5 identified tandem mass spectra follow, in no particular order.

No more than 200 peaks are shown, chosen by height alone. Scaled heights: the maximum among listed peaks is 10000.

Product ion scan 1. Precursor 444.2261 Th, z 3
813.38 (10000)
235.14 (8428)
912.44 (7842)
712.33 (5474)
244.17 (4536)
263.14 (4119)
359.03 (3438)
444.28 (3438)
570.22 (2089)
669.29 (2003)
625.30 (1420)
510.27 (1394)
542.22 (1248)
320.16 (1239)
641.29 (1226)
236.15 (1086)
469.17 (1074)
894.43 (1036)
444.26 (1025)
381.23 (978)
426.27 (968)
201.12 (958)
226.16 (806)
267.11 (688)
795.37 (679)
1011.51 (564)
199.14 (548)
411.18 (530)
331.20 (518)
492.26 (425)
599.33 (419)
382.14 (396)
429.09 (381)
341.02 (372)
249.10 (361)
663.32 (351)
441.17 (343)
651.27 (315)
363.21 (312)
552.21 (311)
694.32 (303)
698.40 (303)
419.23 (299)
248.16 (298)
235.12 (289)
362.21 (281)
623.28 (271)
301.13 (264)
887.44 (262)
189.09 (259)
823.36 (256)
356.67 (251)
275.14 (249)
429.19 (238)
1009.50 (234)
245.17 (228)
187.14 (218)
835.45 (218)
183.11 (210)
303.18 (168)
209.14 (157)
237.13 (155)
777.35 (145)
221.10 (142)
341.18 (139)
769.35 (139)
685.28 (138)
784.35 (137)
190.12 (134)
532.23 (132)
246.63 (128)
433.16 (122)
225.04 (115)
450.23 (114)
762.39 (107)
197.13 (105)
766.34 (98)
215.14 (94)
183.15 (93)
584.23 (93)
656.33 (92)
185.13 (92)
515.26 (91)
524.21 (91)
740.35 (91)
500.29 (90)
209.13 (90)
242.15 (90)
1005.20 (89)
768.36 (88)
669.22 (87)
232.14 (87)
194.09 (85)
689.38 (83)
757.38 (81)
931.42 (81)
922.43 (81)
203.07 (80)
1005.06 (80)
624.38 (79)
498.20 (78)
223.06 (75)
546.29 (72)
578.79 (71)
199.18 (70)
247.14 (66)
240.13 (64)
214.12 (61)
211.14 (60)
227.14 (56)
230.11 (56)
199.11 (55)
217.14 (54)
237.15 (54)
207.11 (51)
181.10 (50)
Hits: {"GVYVVTSDEHPK": 0.99}
Mass error: -0.0 ppm; Explained intensity: 68%; Observed mass: 1329.656 Da
Fragment matches:
mz,ion
183.11,int VT-H2O
189.09,int TS
199.14,int VV
201.12,int VT
203.07,int SD
226.16,y2-H2O
227.14,y2-NH3
235.12,int HP
235.14,int VY-CO
236.15,int VY-CO 13C
237.15,int VY-CO 13C2
244.17,y2
245.17,y2 13C
246.63,y4-H2O^2+
249.10,int EH-H2O
263.14,int VY
267.11,int EH
320.16,b3
356.67,y6^2+
362.21,int VYV
363.21,y3-H2O
381.23,y3
382.14,int DEH
419.23,b4
433.16,int TSDE
469.17,int SDEH
492.26,y4-H2O
500.29,b5-H2O
510.27,y4
578.79,y10-H2O^2+
625.30,y5
694.32,y6-H2O
712.33,y6
795.37,y7-H2O
813.38,y7
894.43,y8-H2O
912.44,y8
1011.51,y9

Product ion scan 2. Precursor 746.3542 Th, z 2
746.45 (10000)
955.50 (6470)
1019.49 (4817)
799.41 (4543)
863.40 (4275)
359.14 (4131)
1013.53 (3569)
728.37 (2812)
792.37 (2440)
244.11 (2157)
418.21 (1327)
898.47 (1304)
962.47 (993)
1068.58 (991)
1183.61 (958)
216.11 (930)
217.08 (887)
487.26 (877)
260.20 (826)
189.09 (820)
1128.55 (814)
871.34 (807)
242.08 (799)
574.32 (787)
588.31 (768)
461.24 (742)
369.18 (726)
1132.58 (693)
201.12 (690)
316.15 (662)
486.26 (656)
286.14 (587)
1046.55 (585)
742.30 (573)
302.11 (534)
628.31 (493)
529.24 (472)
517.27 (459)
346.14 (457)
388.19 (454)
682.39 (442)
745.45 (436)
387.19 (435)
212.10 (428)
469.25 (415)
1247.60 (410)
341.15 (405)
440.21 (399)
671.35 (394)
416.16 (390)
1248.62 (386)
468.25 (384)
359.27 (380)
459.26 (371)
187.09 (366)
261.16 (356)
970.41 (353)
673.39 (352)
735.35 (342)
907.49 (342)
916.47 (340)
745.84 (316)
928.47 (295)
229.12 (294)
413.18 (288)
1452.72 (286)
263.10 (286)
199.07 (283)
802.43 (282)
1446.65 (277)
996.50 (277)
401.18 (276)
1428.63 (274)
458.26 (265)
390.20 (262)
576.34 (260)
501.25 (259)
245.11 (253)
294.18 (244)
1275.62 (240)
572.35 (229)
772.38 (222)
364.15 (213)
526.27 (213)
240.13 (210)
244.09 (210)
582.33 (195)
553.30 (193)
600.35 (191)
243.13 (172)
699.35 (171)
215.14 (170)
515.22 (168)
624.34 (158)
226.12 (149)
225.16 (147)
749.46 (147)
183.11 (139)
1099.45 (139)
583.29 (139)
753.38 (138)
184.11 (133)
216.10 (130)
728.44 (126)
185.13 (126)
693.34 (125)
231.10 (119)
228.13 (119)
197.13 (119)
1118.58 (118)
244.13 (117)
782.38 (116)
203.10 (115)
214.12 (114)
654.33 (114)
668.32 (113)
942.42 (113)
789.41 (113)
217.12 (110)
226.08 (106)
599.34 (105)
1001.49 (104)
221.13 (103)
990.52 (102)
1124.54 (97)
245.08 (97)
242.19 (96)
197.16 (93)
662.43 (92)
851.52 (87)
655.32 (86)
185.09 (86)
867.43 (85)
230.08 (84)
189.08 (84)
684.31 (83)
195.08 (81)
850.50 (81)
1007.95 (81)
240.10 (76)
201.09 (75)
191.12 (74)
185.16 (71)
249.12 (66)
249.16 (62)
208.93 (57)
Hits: {"DTFDPNEVLAENK": 0.99}
Mass error: +3.3 ppm; Explained intensity: 12%; Observed mass: 1490.694 Da
Fragment matches:
mz,ion
189.09,a2
199.07,b2-H2O
217.08,b2
244.13,y2-NH3
261.16,y2
346.14,b3-H2O
390.20,y3
461.24,y4
574.32,y5
673.39,y6
802.43,y7
916.47,y8
996.50,y9-NH3
1013.53,y9
1128.55,y10
1275.62,y11
Another precursor seems to contribute: GWDIGVAGM(ox)AVGGER (2+), giving b2 244.11, b3 359.14, y4 418.21, y5 517.27, b5 529.24, y6 588.31, b6 628.31, b7 699.35, y7 735.35, y8 792.37, y9 863.40, y10 962.47, y11 1019.49, y12 1132.58, y13 1247.60

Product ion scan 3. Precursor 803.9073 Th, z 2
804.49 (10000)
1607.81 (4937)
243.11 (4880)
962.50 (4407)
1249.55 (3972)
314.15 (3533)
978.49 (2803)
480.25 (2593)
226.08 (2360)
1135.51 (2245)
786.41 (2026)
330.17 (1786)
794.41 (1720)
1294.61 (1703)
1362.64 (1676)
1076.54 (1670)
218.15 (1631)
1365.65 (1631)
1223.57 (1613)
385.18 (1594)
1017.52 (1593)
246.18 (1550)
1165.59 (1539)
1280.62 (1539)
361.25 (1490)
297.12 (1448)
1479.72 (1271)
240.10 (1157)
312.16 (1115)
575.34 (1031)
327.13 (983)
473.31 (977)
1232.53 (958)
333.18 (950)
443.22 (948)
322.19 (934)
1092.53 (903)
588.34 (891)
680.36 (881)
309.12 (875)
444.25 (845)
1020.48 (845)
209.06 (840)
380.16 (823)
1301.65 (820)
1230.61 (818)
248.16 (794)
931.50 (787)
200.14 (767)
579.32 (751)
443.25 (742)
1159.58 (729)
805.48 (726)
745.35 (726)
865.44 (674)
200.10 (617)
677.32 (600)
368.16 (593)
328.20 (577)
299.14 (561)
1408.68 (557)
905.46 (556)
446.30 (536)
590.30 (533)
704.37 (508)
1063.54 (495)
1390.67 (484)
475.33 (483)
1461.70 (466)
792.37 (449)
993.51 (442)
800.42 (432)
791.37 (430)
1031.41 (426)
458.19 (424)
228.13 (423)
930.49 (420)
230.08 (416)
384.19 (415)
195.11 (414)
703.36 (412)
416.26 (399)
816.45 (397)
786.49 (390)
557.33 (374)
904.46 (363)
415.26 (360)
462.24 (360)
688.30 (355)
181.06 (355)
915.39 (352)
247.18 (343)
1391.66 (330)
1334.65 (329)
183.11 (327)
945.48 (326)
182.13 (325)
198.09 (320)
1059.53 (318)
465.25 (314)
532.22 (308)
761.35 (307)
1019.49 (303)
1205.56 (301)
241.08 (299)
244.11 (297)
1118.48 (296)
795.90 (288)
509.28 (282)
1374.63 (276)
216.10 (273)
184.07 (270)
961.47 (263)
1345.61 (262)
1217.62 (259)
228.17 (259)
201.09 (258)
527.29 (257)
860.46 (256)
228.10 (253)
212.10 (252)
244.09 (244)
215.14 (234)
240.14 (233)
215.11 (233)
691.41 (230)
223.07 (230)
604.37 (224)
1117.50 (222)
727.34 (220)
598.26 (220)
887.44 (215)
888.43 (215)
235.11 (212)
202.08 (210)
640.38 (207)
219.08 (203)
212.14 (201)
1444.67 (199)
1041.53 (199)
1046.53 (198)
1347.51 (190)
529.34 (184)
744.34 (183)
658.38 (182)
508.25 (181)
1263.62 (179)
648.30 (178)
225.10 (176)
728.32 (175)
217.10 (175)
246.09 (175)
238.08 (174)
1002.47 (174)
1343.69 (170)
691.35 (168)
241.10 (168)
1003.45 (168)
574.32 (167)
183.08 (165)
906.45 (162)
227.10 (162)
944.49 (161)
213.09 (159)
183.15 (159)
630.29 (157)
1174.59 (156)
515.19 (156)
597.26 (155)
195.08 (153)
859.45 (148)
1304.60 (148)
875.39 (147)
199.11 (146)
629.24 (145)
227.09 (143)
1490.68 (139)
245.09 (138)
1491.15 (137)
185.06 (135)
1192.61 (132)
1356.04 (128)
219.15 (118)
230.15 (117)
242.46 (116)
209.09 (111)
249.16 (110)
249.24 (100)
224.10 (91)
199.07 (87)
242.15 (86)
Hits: {"KAQDFSNLDDNIVK": 0.90}
Mass error: +0.1 ppm; Explained intensity: 9%; Observed mass: 1605.800 Da
Fragment matches:
mz,ion
182.13,b2-H2O
183.11,b2-NH3
200.14,b2
228.17,y2-H2O
246.18,y2
247.18,y2 13C
328.20,b3
443.22,b4
473.31,y4
588.34,y5
590.30,b5
677.32,b6
703.36,y6
791.37,b7
816.45,y7
904.46,b8
930.49,y8
1017.52,y9

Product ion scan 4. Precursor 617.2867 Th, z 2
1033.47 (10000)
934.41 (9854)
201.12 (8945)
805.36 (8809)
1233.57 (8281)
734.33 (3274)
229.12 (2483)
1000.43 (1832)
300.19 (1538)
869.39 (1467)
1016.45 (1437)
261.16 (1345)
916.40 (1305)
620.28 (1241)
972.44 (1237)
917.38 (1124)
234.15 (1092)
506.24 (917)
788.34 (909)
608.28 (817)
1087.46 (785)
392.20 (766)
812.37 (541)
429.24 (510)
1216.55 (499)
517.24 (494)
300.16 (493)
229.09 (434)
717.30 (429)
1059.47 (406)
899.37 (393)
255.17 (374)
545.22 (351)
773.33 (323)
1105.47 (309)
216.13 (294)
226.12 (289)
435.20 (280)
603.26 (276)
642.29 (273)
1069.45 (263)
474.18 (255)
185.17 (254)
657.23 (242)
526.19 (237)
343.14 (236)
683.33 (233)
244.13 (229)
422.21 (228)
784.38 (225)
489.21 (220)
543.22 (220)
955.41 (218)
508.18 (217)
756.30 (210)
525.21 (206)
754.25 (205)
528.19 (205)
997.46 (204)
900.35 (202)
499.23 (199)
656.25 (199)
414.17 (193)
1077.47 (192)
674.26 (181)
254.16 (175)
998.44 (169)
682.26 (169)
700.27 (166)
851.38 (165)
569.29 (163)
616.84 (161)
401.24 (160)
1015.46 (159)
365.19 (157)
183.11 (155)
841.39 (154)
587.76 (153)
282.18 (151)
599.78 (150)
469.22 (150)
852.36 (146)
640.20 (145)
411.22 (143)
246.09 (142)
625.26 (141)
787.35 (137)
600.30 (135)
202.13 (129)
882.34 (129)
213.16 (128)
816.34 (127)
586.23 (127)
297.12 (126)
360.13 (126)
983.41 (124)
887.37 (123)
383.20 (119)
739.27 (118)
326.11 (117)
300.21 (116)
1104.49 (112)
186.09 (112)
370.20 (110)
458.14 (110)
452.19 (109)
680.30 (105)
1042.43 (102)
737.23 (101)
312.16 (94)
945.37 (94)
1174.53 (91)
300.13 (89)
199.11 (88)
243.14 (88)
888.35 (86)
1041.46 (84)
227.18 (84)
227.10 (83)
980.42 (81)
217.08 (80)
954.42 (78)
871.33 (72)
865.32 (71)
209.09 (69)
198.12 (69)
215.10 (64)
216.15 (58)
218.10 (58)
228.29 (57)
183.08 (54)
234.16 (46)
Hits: {"RPEWNEGMSK": 0.90}
Mass error: -1.6 ppm; Explained intensity: 22%; Observed mass: 1232.559 Da
Fragment matches:
mz,ion
216.13,y2-H2O
234.15,y2
254.16,b2
365.19,y3
383.20,b3
422.21,y4
435.20,b7^2+
569.29,b4
608.28,parent-H2O^2+
683.33,b5
784.38,a6
812.37,b6
841.39,a7
851.38,y7
852.36,b7-NH3
869.39,b7
972.44,a8
980.42,y8
983.41,b8-NH3
1000.43,b8
1059.47,a9
1069.45,b9-H2O
1077.47,y9
1087.46,b9
1233.57,parent

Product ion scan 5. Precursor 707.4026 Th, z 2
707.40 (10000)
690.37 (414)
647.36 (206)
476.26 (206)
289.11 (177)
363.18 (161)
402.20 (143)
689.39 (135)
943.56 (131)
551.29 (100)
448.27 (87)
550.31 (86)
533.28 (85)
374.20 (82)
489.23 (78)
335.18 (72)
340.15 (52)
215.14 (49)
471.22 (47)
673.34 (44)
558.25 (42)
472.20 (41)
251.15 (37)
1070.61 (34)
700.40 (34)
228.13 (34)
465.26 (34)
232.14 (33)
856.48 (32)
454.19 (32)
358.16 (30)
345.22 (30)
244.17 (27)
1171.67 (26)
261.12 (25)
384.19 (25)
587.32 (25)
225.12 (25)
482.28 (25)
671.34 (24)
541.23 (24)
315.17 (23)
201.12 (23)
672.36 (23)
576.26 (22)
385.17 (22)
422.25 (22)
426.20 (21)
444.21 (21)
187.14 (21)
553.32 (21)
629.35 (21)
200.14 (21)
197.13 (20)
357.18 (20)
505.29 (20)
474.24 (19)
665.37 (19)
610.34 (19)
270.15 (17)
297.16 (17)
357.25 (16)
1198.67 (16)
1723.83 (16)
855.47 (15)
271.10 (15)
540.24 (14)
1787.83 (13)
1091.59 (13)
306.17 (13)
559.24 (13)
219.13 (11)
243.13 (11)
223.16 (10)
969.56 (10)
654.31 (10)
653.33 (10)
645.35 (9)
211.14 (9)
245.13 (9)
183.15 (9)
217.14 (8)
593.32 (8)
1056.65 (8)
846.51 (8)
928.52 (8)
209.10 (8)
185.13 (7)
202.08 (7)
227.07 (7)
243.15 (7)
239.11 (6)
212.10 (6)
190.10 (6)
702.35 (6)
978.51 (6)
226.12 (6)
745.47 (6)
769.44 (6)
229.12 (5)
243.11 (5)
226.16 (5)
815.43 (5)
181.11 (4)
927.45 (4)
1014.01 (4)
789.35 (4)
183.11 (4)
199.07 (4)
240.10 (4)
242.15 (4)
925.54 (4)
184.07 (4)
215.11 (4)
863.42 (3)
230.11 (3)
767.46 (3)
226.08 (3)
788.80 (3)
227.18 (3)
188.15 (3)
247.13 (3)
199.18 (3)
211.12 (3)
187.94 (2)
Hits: {"EIDLPTQFILPK": 0.90}
Mass error: -0.6 ppm; Explained intensity: 3%; Observed mass: 1412.791 Da
Fragment matches:
mz,ion
215.14,a2
225.12,b2-H2O
226.16,y2-H2O
243.13,b2
244.17,y2
340.15,b3-H2O
357.25,y3
358.16,b3
745.47,y6
846.51,y7
927.45,b8-NH3
943.56,y8
1056.65,y9
1171.67,y10

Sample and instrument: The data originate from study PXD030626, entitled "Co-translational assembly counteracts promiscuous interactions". The specimen is from Saccharomyces cerevisiae. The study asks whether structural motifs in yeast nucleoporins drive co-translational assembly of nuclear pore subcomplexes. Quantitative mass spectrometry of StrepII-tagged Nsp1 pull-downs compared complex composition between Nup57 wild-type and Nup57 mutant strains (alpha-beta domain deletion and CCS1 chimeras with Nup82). Proteolysis was carried out with trypsin. Data were collected on Orbitrap Fusion Lumos. Charge deconvolution was applied to those fragments whose charge was readable.